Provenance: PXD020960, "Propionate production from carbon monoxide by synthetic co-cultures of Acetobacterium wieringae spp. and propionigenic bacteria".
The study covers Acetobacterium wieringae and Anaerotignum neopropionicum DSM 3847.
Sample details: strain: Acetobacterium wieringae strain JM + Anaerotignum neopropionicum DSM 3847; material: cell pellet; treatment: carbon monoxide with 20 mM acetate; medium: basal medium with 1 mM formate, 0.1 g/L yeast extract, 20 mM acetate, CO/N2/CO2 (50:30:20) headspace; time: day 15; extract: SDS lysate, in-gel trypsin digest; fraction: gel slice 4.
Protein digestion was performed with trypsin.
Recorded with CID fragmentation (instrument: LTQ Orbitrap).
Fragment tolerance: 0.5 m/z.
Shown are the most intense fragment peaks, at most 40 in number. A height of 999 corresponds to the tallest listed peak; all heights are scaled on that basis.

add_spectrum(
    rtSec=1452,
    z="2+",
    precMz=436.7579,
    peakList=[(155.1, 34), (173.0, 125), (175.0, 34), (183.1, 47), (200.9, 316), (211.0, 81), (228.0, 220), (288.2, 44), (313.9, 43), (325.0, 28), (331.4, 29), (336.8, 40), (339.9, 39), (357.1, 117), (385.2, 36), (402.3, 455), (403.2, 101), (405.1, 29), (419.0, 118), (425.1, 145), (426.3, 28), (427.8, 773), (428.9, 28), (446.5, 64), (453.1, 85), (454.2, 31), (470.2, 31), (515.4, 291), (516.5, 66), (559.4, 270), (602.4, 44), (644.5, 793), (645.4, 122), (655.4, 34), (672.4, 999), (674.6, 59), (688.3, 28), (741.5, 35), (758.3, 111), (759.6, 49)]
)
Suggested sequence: LNEINLR via the M+1 peak
Estimated confidence: fairly high
Also possible: AEILEVAK [very low]
More than one sequence is compatible with the scan.
Calculated monoisotopic mass: 870.4923 Da | Explained intensity: 44%
Ions assigned under the best match: {"y1": 175.0, "b2-NH3": 211.0, "b2": 228.0, "y2": 288.2, "b3": 357.1, "y3-NH3": 385.2, "y3": 402.3, "y3 isotope": 403.2, "b4-NH3": 453.1, "b4-NH3 isotope": 454.2, "b4": 470.2, "y4": 515.4, "y4 isotope": 516.5, "y5": 644.5, "y5 isotope": 645.4, "y6-NH3": 741.5, "y6": 758.3}